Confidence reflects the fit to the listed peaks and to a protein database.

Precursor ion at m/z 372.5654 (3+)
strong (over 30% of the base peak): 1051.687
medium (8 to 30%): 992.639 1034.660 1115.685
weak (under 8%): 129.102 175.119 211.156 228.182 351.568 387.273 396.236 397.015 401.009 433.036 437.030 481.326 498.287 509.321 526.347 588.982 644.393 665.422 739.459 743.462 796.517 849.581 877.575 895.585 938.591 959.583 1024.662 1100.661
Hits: {"RVM(+15.99)GIRVLR": "high"}
PTMs: oxidation on M3 | Calculated mass: 1114.6757 Da | Mass error: -1.2 ppm | Explained intensity: 23% | Cleavages seen: 3 of 8 | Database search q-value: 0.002 | Taxon: Homo sapiens | Measured neutral mass: 1114.674 Da
Peak labels:
y1 175.119
a2 228.182
y3 387.273
b4-CH4SO 396.236
b5-CH4SO 509.321
y4-NH3 526.347
b6-CH4SO 665.422
y7-CH4SO 796.517
b8-CH4SO 877.575
y8-CH4SO 895.585
y8 959.583
parent 1115.685

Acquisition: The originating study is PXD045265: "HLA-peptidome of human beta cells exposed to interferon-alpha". The biological source of the sample is Homo sapiens. Sample conditions: strain: ECN90 beta-cell line; material: pancreatic beta cells; treatment: interferon-alpha; fraction: even HPLC fractions pool. Peptides analyzed as is, no protease digest. Which instrument? Q Exactive HF.